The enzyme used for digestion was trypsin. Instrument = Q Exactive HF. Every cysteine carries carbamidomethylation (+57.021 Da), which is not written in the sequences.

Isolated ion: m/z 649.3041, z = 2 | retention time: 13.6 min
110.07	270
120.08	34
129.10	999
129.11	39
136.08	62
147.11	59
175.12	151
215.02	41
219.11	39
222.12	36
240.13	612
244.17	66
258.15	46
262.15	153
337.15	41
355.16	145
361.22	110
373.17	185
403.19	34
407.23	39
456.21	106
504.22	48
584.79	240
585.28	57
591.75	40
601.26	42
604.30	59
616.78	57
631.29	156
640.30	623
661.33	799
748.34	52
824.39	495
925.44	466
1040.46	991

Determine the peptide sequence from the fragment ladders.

The precursor appears at m/z 649.3041 with charge 2+; its neutral mass is 1296.594 Da.

Stepping through the y ions from the C-terminus, beginning from water plus a proton (19.018):
y1 175.12: +156.10 = R
y2 262.15: +87.03 = S
y3 361.22: +99.07 = V
y5 604.30: +243.08 = maybe D + Q, or E + N; order not shown
y6 661.33: +57.03 = G
y7 824.39: +163.06 = Y
y8 925.44: +101.05 = T
y9 1040.46: +115.02 = D
Gap from the last y ion to MH+: 257.14 = maybe E + K, or R + T; order not shown

The b series is read from the N-terminus and starts from a proton (1.007):
b2 258.15: +257.14 = maybe E + K, or R + T; order not shown
b3 373.17: +115.02 = D

These steps get as far as <257.14>DTYG<243.08>VSR, leaving the gaps open.

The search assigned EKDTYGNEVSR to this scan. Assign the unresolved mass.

EK weighs 257.138, for the gap of 257.14.
NE weighs 243.086, for the gap of 243.08.
Its calculated mass is 1296.595 Da, and the precursor gives 1296.594.

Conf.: high
What each peak is: 1040.46 y9; 661.33 y6; 640.30 parent-H2O^2+; 240.13 b2-H2O; 824.39 y7; 925.44 y8; 584.79 y10^2+; 373.17 b3; 262.15 y2; 175.12 y1; 355.16 b3-H2O; 361.22 y3; 456.21 b4-H2O; 136.08 imm Y; 604.30 y5; 258.15 b2; 129.11 imm R